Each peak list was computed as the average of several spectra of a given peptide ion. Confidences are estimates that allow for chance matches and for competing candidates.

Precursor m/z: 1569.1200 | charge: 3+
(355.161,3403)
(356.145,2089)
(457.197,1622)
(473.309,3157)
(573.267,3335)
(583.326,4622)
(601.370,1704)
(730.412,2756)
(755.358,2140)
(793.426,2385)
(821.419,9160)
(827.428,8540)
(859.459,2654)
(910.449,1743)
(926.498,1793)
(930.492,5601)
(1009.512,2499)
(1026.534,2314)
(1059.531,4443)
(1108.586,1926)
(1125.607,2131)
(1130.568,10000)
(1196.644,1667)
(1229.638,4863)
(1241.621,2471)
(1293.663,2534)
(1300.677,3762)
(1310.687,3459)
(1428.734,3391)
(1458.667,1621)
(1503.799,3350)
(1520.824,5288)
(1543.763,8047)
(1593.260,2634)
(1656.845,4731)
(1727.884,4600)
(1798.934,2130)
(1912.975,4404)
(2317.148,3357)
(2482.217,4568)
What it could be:
1. WQTGLNGGLVVANPIPEQFAMPEETINAAIDQAVAEAEEQGVIGK (very likely)
Modified residues: none
Formula: C207H326N54O69S
Residues the ladder does not order: W1-V10, P14-I15, P16-M21, P22-I26, G41-K45
Explained peaks: 355.161 is int. PEQ; 356.145 is int. PEE; 457.197 is int. PEET; 473.309 is y5; 573.267 is int. PEQFA; 601.370 is y6; 730.412 is y7; 859.459 is y8; 910.449 is b9-NH3; 930.492 is y9; 1009.512 is b10-NH3; 1026.534 is b10; 1059.531 is y10; 1108.586 is b11-NH3; 1125.607 is b11; 1130.568 is y11; 1196.644 is b12; 1229.638 is y12; 1241.621 is y24(2+); 1293.663 is b13-NH3; 1300.677 is y13; 1310.687 is b13; 1428.734 is y14; 1503.799 is b15-NH3; 1520.824 is b15; 1543.763 is y15; 1593.260 is y30(2+); 1656.845 is y16; 1727.884 is y17; 1798.934 is y18; 1912.975 is y19; 2482.217 is y24

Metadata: Material from Escherichia coli was analysed. Fragmented by HCD.